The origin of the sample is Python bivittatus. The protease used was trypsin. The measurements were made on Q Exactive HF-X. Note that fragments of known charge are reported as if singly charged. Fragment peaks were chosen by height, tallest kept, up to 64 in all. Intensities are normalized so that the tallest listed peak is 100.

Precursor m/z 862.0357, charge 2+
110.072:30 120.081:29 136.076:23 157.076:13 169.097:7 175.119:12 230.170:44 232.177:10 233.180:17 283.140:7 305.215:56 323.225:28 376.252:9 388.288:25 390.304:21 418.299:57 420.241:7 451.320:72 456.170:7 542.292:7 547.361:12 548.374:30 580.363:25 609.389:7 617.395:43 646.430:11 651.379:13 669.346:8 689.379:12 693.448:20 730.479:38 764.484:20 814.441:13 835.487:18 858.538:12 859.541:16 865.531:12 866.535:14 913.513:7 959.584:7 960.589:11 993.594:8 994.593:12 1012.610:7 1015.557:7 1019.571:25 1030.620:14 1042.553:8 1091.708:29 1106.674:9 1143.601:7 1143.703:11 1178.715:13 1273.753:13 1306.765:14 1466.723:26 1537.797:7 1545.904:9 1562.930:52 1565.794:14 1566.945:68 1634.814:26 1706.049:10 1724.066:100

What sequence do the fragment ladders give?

Precursor m/z 862.0357 at 2+ works out to 1722.057 Da neutral mass.

With water plus a proton (19.018) as the starting point, the y ladder from the C-terminus reads:
y1 451.320: +432.302 = K(+304.21)
y2 580.363: +129.043 = E
y3 693.448: +113.085 = L/I
y4 764.484: +71.036 = A
y5 865.531: +101.047 = T
y6 993.594: +128.063 = Q
y7 1106.674: +113.080 = L/I
Whole peptide (MH+) minus the last y ion: 616.39 = maybe R + R, after taking off the terminal +304.21

b ions: N-terminus first, starting mass one proton (1.007):
b1 418.299: +417.292 = L/I with the terminal +304.21
b3 617.395: +199.096 = a gap (could be A + Q, in either order)
b4 730.479: +113.084 = L/I
b5 858.538: +128.059 = Q
b6 959.584: +101.046 = T
b7 1030.620: +71.036 = A
b8 1143.703: +113.083 = L/I
MH+ less water exceeds the last b ion by 561.35, corresponding to a gap (could be E + K(+304.21), in either order)

Putting the steps together: [TMTpro]-L{199.096}LQTALEK[TMTpro]. This is not a full sequence. Any L could be I.

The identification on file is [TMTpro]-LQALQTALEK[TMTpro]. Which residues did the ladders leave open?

- QA: calculated 199.096, observed 199.096
Whole peptide: calculated 1722.054 Da, measured 1722.057.

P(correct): 0.99
Fragment assignments: 451.32 = y_1, 580.36 = y_2, 693.45 = y_3, 764.48 = y_4, 865.53 = y_5, 993.59 = y_6, 1106.67 = y_7, 418.30 = b_1, 617.40 = b_3, 730.48 = b_4, 858.54 = b_5, 959.58 = b_6, 1030.62 = b_7, 1143.70 = b_8, 1012.61 = b_7-H2O, 390.30 = a_1, 305.22 = whole tag